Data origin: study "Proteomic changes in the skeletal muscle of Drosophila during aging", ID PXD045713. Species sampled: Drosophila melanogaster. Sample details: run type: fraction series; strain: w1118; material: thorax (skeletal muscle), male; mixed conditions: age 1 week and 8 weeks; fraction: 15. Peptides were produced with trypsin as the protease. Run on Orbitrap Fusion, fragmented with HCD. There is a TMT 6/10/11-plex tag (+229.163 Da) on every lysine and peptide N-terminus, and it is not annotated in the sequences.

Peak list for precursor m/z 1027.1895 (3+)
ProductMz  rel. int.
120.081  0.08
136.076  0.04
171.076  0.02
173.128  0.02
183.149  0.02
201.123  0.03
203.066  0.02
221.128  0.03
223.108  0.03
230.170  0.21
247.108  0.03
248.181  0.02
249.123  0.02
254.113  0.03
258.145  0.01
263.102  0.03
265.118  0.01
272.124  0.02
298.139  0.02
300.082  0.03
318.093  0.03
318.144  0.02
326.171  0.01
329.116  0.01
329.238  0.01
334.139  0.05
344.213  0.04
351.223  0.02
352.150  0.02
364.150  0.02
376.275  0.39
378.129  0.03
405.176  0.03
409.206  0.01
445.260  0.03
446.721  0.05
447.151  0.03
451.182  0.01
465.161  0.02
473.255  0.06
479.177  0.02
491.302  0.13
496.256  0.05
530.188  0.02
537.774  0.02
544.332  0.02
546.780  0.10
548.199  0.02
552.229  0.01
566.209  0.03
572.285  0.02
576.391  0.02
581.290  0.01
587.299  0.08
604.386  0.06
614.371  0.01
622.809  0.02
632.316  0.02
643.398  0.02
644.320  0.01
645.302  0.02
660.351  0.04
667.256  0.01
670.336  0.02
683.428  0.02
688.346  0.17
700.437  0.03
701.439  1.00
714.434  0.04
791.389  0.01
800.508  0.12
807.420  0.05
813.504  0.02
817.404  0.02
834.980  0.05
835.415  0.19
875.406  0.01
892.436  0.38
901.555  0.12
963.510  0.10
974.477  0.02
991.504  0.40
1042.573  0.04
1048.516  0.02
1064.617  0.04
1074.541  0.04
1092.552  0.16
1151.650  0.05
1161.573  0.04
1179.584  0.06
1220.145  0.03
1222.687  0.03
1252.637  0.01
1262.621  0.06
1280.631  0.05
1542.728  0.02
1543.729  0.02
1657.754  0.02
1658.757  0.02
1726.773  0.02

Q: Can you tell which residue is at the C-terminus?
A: Lysine [K].

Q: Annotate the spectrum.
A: 701.439: y4, 991.504: b7, 376.275: y1, 892.436: b6, 230.170: cleaved tag, 835.415: b5, 688.346: b4, 1092.552: b8, 491.302: y2, 901.555: y6, 800.508: y5, 963.510: a7, 120.081: imm(F), 587.299: b3, 604.386: y3, 1262.621: b10-18, 1179.584: b9, 473.255: b2, 1151.650: y8, 334.139: internal SYT-18, 1280.631: b10, 807.420: a5, 660.351: a4, 1064.617: y7, 136.076: imm(Y), 1161.573: b9-18, 344.213: b1, 1074.541: b8-18, 378.129: internal FDD, 263.102: internal FD, 221.128: internal TF-28, 1222.687: y9, 201.123: internal VT, 318.093: internal DDS, 247.108: internal YT-18, 300.082: internal DDS-18, 445.260: a2, 364.150: internal TFD, 683.428: y4-18, 670.336: b4-18, 351.223: y4^2, 249.123: internal TF, 173.128: internal VT-28, 817.404: b5-18, 1658.757: b13 13C, 465.161: internal FDDS, 479.177: internal TFDD, 1543.729: b12 13C, 1542.728: b12, 203.066: internal DS, 974.477: b7-17, 1657.754: b13, 352.150: internal SYT, 1726.773: b14-18, 1252.637: a10, 875.406: b6-17, 451.182: internal STFD, 326.171: internal PLD, 265.118: internal YT, 258.145: internal GVT

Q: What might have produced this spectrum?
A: NENTFGVTSTFDDSLASYTVPLDK
Certainty: very strong

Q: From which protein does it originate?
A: Ataxin-2 homolog (Atx2, Q8SWR8), residues 195 to 218.

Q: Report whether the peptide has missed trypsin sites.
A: No missed cleavages.

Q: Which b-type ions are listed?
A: b1, b2, b3, b4, b5, b6, b7, b8, b9, b10, b12 and b13.

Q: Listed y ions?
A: y1, y2, y3, y4, y5, y6, y7, y8 and y9.